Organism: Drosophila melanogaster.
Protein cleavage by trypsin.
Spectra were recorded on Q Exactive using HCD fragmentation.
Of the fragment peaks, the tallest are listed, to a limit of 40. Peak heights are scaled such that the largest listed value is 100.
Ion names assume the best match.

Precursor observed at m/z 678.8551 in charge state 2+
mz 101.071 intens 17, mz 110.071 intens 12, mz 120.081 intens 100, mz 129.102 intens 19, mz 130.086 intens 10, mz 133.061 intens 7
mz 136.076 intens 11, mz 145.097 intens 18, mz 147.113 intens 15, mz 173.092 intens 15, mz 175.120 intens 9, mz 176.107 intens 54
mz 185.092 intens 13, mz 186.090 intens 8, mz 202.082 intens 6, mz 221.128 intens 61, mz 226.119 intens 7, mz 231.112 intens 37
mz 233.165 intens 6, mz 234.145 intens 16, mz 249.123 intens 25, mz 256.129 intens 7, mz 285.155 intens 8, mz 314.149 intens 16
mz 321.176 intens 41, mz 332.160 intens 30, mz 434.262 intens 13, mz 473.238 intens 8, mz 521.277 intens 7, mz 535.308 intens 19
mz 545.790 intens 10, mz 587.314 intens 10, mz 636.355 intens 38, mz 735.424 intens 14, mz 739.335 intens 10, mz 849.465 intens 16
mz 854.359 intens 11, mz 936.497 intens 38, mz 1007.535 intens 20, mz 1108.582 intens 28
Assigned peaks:
  120.081 Imm-F
  129.102 y1-H2O
  130.086 y1-NH3
  145.097 TA-CO internal
  147.113 y1
  173.092 TA internal
  202.082 SN internal
  221.128 a2
  231.112 b2-H2O
  234.145 y2
  249.123 b2
  321.176 y3
  332.160 b3-H2O
  434.262 y4
  535.308 y5
  545.790 y11-H2O²⁺
  636.355 y6
  735.424 y7
  849.465 y8
  936.497 y9
  1007.535 y10
  1108.582 y11
Best hit: FTTASNVTTISSK
Estimated probability: 99%
Modified residues: none
Molecular formula: C58H97N15O22
Precursor error: +1.8 ppm
Share of listed intensity explained: 73%
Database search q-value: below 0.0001
Protein's organism: Drosophila melanogaster
Precursor neutral mass: 1355.696 Da
Order taken from the database: F1-T2